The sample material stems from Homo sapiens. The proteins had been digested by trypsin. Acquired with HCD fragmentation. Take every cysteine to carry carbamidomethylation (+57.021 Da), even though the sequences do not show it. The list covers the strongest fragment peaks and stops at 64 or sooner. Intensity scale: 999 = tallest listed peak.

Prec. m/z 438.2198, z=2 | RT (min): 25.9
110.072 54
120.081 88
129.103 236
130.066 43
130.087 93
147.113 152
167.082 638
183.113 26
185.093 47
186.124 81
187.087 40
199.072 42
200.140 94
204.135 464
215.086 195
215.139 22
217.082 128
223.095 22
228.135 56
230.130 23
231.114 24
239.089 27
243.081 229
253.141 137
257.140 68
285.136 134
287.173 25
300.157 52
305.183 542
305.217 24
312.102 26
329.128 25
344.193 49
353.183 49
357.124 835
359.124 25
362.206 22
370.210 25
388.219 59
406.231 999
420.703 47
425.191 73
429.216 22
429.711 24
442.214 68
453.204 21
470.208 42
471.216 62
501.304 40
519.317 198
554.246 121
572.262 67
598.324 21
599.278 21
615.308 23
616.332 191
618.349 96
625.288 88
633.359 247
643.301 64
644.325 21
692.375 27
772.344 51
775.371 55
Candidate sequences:
1. (-17.03)-QMNLTTGK	0.99
Mods: cyclisation to pyroglutamate on the N-terminus; Bond coverage: 6 of 7; Source protein: Protein mono-ADP-ribosyltransferase PARP11 (PARP11, Q9NR21); Precursor neutral mass: 874.425 Da
Explained peaks:
129.103 y1-H2O
130.087 y1-NH3
147.113 y1
186.124 y2-H2O
200.140 int NL-CO
204.135 y2
215.086 a2
215.139 int LT
228.135 int NL
243.081 b2
287.173 y3-H2O
305.183 y3
329.128 a3
357.124 b3
388.219 y4-H2O
406.231 y4
429.216 precursor-H2O++
429.711 precursor-NH3++
442.214 a4
470.208 b4
501.304 y5-H2O
519.317 y5
616.332 y6-NH3
633.359 y6